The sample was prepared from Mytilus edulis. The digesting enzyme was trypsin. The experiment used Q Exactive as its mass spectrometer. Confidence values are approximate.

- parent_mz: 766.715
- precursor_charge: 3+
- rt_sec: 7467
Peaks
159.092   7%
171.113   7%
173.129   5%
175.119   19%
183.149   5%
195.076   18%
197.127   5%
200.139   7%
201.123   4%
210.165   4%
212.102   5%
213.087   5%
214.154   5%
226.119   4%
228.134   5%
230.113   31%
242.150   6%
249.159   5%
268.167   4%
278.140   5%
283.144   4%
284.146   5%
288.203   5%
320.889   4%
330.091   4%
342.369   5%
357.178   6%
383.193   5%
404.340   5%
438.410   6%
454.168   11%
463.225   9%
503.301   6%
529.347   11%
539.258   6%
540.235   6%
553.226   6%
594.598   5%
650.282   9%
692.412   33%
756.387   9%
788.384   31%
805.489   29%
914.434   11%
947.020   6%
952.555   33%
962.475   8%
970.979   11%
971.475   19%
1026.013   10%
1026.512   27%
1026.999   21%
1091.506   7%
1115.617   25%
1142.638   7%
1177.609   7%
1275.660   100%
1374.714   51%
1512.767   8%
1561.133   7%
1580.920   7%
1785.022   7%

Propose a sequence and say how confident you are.
1. TQQLSNDHVC[Carbamidomethyl]YFLYQILR (firm, 99%)

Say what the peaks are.
173.13 = int LS-CO | 175.12 = y1 | 201.12 = int LS | 212.10 = b2-H2O | 213.09 = b2-NH3 | 214.15 = int QL-CO | 230.11 = b2 | 242.15 = int QL | 288.20 = y2 | 454.17 = int SNDH | 529.35 = y4 | 692.41 = y5 | 756.39 = y11²⁺ | 805.49 = y6 | 914.43 = y14²⁺ | 952.56 = y7 | 962.48 = y15-NH3²⁺ | 970.98 = y15²⁺ | 971.48 = y15²⁺ 13C | 1026.01 = y16-H2O²⁺ | 1026.51 = y16-NH3²⁺ | 1115.62 = y8 | 1275.66 = y9 | 1374.71 = y10